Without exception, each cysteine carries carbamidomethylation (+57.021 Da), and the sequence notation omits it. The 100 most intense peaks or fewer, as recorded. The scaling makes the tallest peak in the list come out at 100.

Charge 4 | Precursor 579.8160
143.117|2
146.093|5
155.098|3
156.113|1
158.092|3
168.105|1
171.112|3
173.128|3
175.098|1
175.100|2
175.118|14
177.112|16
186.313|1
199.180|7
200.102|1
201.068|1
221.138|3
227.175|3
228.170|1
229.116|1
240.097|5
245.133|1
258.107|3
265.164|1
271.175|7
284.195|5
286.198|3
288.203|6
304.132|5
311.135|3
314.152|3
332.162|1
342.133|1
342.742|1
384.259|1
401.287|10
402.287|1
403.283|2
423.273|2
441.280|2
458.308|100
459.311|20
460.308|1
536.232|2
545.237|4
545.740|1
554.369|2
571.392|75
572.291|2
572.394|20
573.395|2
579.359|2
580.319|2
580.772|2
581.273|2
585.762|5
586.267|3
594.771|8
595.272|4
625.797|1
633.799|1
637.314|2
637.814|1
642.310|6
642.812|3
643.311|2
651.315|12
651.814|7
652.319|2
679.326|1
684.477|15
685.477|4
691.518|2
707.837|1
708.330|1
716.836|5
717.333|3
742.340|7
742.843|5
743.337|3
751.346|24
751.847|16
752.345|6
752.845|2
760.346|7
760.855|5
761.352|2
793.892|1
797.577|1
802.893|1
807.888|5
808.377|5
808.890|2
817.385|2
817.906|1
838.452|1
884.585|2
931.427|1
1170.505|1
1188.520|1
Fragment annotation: 175.118 y1 +R; 288.203 y2 +L; 401.287 y3 +L; 458.308 y4 +G; 571.392 y5 +L; 286.198 y5^2+; 684.477 y6 +I; 342.742 y6^2+; 884.585 y8 +SL; 258.107 b2 +EQ; 545.237 b9^2+; 594.771 b10^2+ +V; 651.315 b11^2+ +L; 716.836 b12^2+ +M; 760.346 b13^2+ +S; 158.092 y1-NH3; 271.175 y2-NH3; 384.259 y3-NH3; 441.280 y4-NH3; 554.369 y5-NH3; 240.097 b2-H2O; 311.135 b3-H2O; 536.232 b9-H2O^2+; 585.762 b10-H2O^2+; 642.310 b11-H2O^2+; 707.837 b12-H2O^2+; 708.330 b12-NH3^2+; 751.346 b13-H2O^2+; 807.888 b14-H2O^2+; 808.377 b14-NH3^2+; 143.117 internal LG-CO; 171.112 internal LG; 199.180 internal LI-CO; 200.102 internal QA; 227.175 internal LI; 229.116 internal EV; 245.133 internal LM; 284.195 internal ILG; 314.152 internal LMS-H2O; 332.162 internal LMS; 402.287 y3 isotope; 459.311 y4 isotope; 545.740 b9^2+ isotope; 572.394 y5 isotope; 573.395 y5 2nd isotope; 586.267 b10-H2O^2+ isotope; 595.272 b10^2+ isotope; 642.812 b11-H2O^2+ isotope; 643.311 b11-H2O^2+ 2nd isotope; 651.814 b11^2+ isotope; 652.319 b11^2+ 2nd isotope; 685.477 y6 isotope; 717.333 b12^2+ isotope; 751.847 b13-H2O^2+ isotope; 752.345 b13-H2O^2+ 2nd isotope; 752.845 b13-H2O^2+ 3rd isotope
Shortlist:
  EQAQQTHHEVLMSLILGLLR	99%
Monoisotopic mass: 2315.2420 Da
Precursor error: -3.1 ppm
Share of listed intensity explained: 82%
Bonds covered: 12 of 19
Neutral mass: 2315.235 Da

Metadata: Derived from Bos taurus. The sample: material: anterior pituitary; time: 21 weeks of age. Enzyme: trypsin. Recorded with HCD fragmentation (instrument: Q Exactive HF).